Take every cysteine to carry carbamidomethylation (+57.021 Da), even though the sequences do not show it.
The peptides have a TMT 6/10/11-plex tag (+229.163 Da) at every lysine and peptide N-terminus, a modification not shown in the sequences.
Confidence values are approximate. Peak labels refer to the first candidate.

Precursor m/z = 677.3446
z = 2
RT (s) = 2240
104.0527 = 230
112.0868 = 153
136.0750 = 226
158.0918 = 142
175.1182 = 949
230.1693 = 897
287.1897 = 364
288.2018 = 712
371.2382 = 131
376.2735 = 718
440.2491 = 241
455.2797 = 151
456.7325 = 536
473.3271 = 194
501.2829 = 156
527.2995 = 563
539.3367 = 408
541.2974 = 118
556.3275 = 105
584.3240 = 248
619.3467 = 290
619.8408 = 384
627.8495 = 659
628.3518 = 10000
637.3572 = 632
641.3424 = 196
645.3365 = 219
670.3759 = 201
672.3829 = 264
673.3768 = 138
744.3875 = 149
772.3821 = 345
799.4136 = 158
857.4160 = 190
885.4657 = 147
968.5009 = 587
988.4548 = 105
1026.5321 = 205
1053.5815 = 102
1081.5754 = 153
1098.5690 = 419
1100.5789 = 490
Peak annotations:
- y1, 175.1182
- y2, 288.2018
- b1, 287.1897
- b3, 455.2797
- b4, 584.3240
- b5, 641.3424
- b6, 772.3821
- b7, 885.4657
- y1-NH3, 158.0918
- y3-H3PO4, 371.2382
- y6-H3PO4, 672.3829
- b8-H3PO4, 968.5009
- a4, 556.3275
- a6, 744.3875
- precursor-H3PO4++, 628.3518
- M immonium, 104.0527
- R-NH3 immonium, 112.0868
- whole tag, 230.1693
Call: GPAEGMLT[Phospho]LR
Certainty: near certain, 99%
PTMs: phosphorylation on T8
Molecular formula: C52[13C]4H98N14[15N]O19PS
Precursor error: +1.5 ppm
Intensity explained: 68%
Bonds covered: 8 of 9
Protein's organism: Danio rerio
Measured neutral mass: 1352.675 Da
Stretches of unproven order: P2-A3

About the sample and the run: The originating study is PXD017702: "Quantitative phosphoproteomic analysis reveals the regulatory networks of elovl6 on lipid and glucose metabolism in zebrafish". Source organism: Danio rerio. Sample details: material: liver; extract: IMAC phosphopeptide enrichment; tmt mix: wild type and elovl6 knockout livers. Proteins were subjected to digestion with trypsin. Data were collected with HCD fragmentation on Q Exactive Plus.